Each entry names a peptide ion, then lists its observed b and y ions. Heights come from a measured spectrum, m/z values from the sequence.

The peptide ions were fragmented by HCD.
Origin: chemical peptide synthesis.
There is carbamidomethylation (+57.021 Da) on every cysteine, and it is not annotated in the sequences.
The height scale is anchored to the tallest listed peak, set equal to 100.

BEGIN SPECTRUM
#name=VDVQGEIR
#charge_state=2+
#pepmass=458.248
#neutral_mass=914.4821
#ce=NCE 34
#m/z	intensidad [%]	asignación
175.12	100	y1
288.20	35	y2
417.25	10	y3
215.10	8	b2
602.33	6	y5
474.27	6	y4
314.17	6	b3
701.39	5	y6
816.42	5	y7
END SPECTRUM

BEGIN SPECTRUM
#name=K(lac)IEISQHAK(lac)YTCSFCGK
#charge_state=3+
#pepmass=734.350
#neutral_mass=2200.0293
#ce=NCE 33
#m/z	intensidad [%]	asignación
314.21	100	b2
147.11	57	y1
443.25	44	b3
204.13	35	y2
590.32	11	b9^2
454.75	9	b7^2
556.33	9	b4
771.42	7	b6
END SPECTRUM

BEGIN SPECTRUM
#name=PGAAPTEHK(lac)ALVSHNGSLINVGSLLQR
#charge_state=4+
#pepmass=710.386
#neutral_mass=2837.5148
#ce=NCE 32
#m/z	intensidad [%]	asignación
673.40	100	y6
886.51	55	y8
576.29	30	b17^3
772.47	28	y7
297.16	26	b4
226.12	25	b3
155.08	24	b2
175.12	23	y1
999.59	22	y9
920.47	21	b18^2
863.93	19	b17^2
1034.03	17	b20^2
416.26	16	y3
481.24	16	b9^2
616.38	16	y5
547.28	14	b16^3
613.98	10	b18^3
303.18	9	y2
528.27	8	b15^3
689.69	8	b20^3
529.35	7	y4
666.35	6	b13^2
761.36	6	b8
977.01	6	b19^2
516.76	6	b10^2
573.30	5	b11^2
624.30	5	b7
914.49	5	y26^3
848.13	5	y23^3
1256.73	4	y12
1370.78	4	y13
722.71	4	b21^3
1032.51	4	b10
1112.68	4	y10
381.18	4	b8^2
1039.59	3	y19^2
1244.66	3	b12
734.88	3	b14^2
308.69	3	y5^2
651.68	3	b19^3
847.47	3	y16^2
1199.71	3	y11
495.26	2	b6
939.53	2	y18^2
797.94	2	y15^2
888.81	2	b26^3
1145.59	2	b11
1155.60	1	b23^2
1331.70	1	b13
1332.71	1	b26^2
808.43	1	b24^3
1582.80	1	b15
386.74	1	y7^2
1468.75	1	b14
1271.69	1	y23^2
791.90	1	b15^2
1108.12	1	y20^2
961.47	1	b9
END SPECTRUM

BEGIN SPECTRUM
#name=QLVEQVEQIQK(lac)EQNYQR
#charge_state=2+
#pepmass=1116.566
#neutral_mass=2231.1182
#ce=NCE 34
#m/z	intensidad [%]	asignación
466.24	100	y3
242.15	71	b2
175.12	63	y1
470.26	50	b4
303.18	24	y2
598.32	23	b5
826.43	16	b7
1052.54	15	y16^2
END SPECTRUM